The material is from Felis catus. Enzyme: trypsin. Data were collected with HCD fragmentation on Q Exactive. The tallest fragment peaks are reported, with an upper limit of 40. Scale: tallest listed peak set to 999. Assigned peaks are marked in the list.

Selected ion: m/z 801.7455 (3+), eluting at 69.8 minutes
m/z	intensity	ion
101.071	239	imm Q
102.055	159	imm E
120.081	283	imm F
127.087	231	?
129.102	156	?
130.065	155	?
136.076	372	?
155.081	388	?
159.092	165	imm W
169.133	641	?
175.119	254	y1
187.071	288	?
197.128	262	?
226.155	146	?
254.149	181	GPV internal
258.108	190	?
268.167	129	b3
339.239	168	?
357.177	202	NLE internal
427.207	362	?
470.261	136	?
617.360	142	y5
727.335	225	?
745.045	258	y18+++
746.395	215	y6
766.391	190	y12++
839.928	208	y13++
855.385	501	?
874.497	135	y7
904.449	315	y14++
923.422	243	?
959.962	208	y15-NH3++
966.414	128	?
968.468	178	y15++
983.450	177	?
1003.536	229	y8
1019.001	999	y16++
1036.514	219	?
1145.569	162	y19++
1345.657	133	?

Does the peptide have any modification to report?
The answer is no.

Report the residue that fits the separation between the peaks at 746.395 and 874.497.
Difference 128.102, in line with lysine (K) (residue mass 128.095).

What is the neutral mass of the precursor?
2402.215 Da, obtained as 3 × (m/z − 1.00728).

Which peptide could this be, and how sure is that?
IGPVTQEFWDNLEKETEVLR (confidence 0.99)